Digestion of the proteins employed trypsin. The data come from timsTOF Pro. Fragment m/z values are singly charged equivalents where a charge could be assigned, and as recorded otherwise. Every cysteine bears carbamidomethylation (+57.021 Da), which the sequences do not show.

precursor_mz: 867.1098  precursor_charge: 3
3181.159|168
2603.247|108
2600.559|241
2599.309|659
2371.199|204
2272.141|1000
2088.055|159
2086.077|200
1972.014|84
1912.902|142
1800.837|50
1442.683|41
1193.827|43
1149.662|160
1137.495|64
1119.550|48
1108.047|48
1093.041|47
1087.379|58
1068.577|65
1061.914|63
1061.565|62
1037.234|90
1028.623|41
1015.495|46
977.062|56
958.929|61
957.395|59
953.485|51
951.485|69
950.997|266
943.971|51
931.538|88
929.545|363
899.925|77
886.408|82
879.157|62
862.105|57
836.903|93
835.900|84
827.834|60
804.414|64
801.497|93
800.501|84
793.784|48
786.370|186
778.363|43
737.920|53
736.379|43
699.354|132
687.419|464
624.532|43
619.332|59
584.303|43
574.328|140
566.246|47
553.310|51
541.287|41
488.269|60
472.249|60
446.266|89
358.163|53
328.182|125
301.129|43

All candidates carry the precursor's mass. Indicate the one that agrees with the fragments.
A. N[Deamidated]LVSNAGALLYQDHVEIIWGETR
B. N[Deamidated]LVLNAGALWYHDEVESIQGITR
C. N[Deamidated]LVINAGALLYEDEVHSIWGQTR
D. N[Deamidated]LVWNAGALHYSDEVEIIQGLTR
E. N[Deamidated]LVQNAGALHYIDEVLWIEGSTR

N[Deamidated]LVWNAGALHYSDEVEIIQGLTR, listed as D. The b and y ions that match come to 4 for A, 7 for B, 3 for C, 17 for D and 4 for E.

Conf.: good
Ion assignments: int(WN) (301.129) | b3 (328.182) | int(EVE) (358.163) | y4 (446.266) | y5 (574.328) | y6 (687.419) | b6 (699.354) | b14(2+) (786.370) | y7 (800.501) | b15(2+) (835.900) | y8 (929.545) | y17(2+) (950.997) | y9 (1028.623) | b13 (1442.683) | b17 (1912.902) | y18 (1972.014) | y19 (2086.077) | y20 (2272.141) | y21 (2371.199)